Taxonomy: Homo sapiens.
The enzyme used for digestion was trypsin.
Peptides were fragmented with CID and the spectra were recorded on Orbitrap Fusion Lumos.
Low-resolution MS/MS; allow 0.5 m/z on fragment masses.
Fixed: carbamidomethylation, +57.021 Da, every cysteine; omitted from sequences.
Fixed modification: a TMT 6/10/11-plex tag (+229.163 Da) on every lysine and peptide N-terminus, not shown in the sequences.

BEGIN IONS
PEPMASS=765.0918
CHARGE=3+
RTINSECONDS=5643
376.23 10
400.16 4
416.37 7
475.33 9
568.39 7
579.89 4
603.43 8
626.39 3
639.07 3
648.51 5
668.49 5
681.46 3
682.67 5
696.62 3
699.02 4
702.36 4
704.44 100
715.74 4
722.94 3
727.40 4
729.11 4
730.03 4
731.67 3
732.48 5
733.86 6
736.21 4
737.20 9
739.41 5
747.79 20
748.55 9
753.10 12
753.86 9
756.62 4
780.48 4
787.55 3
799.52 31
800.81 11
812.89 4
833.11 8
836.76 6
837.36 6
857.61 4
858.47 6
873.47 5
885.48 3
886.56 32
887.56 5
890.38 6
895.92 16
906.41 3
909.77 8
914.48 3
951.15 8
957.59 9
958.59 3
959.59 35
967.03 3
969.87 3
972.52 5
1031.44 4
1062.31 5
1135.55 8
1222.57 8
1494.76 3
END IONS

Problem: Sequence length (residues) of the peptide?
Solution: The peptide has 18 residues.

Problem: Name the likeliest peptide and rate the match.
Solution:
1. SVPITMGGYSNASPVQVK [0.99]

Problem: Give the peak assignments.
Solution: 376.23 y1+ | 475.33 y2+ | 603.43 y3+ | 799.52 y5+ | 886.56 y6+ | 957.59 y7+ | 579.89 y9++ | 416.37 b2+ | 626.39 b4+ | 727.40 b5+ | 858.47 b6+ | 972.52 b8+ | 1135.55 b9+ | 568.39 b9++ | 1222.57 b10+ | 704.44 b12++ | 1494.76 b13+ | 747.79 b13++ | 959.59 b17++ | 887.56 y6+ iso1 | 958.59 y7+ iso1

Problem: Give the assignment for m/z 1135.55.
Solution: The identity of the m/z 1135.55 peak is b9+: the first 9 residues (SVPITMGGY), charge 1+.

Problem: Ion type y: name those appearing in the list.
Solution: y1, y2, y3, y5, y6, y7 and y9.